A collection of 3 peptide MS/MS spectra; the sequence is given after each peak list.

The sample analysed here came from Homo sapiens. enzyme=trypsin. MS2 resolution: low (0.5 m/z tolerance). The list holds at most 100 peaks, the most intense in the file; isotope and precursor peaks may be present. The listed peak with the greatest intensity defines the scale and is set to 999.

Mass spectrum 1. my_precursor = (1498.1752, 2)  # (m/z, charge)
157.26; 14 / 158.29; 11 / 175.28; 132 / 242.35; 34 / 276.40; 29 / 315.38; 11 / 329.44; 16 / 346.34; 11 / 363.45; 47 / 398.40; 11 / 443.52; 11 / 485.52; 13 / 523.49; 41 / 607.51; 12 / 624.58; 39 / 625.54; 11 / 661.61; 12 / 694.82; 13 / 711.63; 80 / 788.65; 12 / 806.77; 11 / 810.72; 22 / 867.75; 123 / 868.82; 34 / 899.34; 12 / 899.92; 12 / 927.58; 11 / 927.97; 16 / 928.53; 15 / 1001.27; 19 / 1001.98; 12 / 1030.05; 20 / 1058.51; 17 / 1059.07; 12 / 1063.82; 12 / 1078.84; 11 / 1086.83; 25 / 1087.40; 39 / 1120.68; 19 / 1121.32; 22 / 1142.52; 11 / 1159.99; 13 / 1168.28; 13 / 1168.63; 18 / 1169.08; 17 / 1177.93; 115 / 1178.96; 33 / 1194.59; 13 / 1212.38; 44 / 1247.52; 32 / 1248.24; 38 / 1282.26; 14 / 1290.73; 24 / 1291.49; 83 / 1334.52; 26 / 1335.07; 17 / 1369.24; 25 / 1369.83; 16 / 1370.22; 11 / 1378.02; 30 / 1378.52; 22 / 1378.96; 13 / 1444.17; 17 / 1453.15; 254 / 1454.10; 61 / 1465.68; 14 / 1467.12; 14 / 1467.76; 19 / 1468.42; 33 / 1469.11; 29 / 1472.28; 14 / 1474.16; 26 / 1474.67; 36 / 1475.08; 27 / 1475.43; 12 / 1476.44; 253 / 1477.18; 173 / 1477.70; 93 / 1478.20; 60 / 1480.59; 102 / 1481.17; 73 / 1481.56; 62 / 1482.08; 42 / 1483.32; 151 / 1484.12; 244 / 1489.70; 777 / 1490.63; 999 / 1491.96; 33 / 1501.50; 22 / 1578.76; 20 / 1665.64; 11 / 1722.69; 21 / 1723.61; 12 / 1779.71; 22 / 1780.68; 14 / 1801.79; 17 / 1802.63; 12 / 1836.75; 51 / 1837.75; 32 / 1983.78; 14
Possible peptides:
- LQSSSASYGGGFGGGSC(+57.02)QLGGGRGVSTC(+57.02)STR, secure
Intensity explained: 15%
Bond coverage: 12 of 30
From protein: Keratin, type I cytoskeletal 13 (KRT13, P13646)
Species: Homo sapiens
Ion assignments: 175.28 = y1, 867.75 = y8, 1177.93 = y12-17 or b26-18(2+), 711.63 = y6, 363.45 = y3, 523.49 = y4, 624.58 = y5, 868.82 = y8 M+1, 242.35 = b2, 1247.52 = y26(2+), 1378.02 = y29(2+), 276.40 = y2, 1334.52 = y28(2+), 1086.83 = y23(2+), 810.72 = y7, 625.54 = y5 M+1

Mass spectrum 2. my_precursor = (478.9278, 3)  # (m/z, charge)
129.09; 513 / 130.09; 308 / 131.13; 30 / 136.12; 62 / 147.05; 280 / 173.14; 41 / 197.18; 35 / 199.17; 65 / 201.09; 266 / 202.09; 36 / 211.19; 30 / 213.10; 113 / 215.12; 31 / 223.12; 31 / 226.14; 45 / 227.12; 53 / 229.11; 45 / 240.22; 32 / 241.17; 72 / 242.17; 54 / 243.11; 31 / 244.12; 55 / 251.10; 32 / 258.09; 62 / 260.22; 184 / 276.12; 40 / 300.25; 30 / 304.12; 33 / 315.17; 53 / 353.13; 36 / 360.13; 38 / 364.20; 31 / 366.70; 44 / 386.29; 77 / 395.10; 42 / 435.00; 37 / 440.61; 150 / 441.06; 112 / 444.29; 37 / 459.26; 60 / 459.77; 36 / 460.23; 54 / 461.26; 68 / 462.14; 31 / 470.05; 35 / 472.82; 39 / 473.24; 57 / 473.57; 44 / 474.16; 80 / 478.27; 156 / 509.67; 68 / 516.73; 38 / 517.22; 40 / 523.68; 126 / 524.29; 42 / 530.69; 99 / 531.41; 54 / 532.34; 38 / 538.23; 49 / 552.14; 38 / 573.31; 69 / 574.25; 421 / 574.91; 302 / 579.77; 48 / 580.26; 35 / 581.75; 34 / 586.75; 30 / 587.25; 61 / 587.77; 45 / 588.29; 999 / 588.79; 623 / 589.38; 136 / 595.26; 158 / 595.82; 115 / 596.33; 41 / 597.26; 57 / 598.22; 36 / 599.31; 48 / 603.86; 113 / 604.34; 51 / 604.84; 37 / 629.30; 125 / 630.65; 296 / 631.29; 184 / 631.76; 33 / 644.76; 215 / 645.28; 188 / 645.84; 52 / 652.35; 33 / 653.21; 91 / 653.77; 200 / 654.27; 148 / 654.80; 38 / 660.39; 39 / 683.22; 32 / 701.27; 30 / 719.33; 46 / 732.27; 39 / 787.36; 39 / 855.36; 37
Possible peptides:
- GTESLSASESLILK, secure
Intensity explained: 28%
Bond coverage: 5 of 13
From protein: E3 ubiquitin-protein ligase MYCBP2 (MYCBP2, O75592)
Species: Homo sapiens
Ion assignments: 588.29 = b12(2+), 129.09 = y1-18, 574.25 = y11(2+), 147.05 = y1, 644.76 = b13(2+), 260.22 = y2, 530.69 = y10(2+), 573.31 = y5

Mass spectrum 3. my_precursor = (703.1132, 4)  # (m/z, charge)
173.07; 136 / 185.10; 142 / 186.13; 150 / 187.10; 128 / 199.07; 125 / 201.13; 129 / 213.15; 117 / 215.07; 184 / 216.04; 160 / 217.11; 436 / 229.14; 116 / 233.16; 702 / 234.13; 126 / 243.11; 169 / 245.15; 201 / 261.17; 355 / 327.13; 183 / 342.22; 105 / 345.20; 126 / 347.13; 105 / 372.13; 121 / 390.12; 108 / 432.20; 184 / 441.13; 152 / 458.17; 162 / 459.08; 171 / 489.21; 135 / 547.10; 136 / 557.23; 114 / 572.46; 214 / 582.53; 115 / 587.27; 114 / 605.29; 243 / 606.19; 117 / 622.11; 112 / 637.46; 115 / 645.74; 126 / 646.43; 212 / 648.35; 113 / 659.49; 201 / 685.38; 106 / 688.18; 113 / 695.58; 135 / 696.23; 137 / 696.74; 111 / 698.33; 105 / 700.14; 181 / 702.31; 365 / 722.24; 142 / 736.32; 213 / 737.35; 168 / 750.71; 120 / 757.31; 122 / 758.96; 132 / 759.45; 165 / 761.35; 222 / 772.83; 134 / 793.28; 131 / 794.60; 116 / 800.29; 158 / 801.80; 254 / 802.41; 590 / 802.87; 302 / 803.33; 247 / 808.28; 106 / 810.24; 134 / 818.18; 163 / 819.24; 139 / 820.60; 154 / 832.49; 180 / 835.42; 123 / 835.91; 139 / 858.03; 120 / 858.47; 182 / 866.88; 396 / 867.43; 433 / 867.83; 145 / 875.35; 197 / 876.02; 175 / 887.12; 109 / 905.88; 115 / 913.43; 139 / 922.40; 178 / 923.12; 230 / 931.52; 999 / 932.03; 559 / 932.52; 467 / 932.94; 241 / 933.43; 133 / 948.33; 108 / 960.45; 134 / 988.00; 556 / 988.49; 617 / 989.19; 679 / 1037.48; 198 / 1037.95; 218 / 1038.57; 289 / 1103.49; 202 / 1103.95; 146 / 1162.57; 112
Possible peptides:
- FLESQMVIEESILQSDKALTDREK, secure
Intensity explained: 33%
Bond coverage: 16 of 23
From protein: Guanylate-binding protein 6 (GBP6, Q6ZN66)
Species: Homo sapiens
Ion assignments: 931.52 = y16(2+), 233.16 = a2, 989.19 = b17(2+), 988.49 = y17(2+), 802.41 = y14(2+), 867.43 = y15(2+), 261.17 = b2, 605.29 = b5, 761.35 = y6, 736.32 = b6, 1037.48 = y18(2+), 432.20 = y3, 832.49 = y7, 243.11 = b2-18, 547.10 = y4, 960.45 = y8, 758.96 = y13(2+), 835.42 = b7, 606.19 = b5 M+1, 587.27 = b5-18, 648.35 = y5, 1162.57 = y10, 390.12 = b3